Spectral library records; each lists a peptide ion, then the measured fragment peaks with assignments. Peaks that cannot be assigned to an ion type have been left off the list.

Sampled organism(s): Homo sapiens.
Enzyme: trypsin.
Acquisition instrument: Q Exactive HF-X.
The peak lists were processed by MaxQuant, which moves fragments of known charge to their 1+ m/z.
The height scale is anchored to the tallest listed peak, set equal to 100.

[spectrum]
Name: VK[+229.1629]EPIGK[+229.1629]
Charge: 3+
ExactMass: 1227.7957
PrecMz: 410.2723
#质荷比,相对强度,归属
102.055,10,E immonium
230.170,56,cleaved tag
359.249,2,y(1)-NH3
376.276,24,y(1)
429.339,2,a(2)
433.297,100,y(2)
440.306,2,b(2)-NH3
457.334,30,b(2)
546.382,28,y(3)
558.382,9,a(3)
566.350,2,int(K[+229.1629]EP-H2O)
584.360,7,int(K[+229.1629]EP)
586.376,20,b(3)
643.434,20,y(4)
683.428,4,b(4)
1111.727,3,y(6)-H2O
1129.733,3,y(6)
1228.798,7,p
Estimated confidence: 0.99

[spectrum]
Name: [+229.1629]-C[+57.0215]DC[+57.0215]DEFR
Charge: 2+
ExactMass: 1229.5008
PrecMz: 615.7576
#质荷比,相对强度,归属
102.055,12,E immonium
112.087,14,R-NH3 immonium
120.081,36,F immonium
133.043,6,C(cam) immonium
158.092,31,y(1)-NH3
175.119,86,y(1)
230.170,48,cleaved tag
245.076,4,int(DE)
276.065,6,int(DC[+57.0215])
305.161,18,y(2)-NH3
322.187,96,y(2)
362.206,9,a(1)
390.200,12,b(1)
451.230,40,y(3)
505.228,32,b(2)
665.258,7,b(3)
726.287,26,y(5)
780.286,63,b(4)
841.315,6,y(6)
881.333,15,a(5)
909.328,32,b(5)
1230.508,100,p
Estimated confidence: 0.99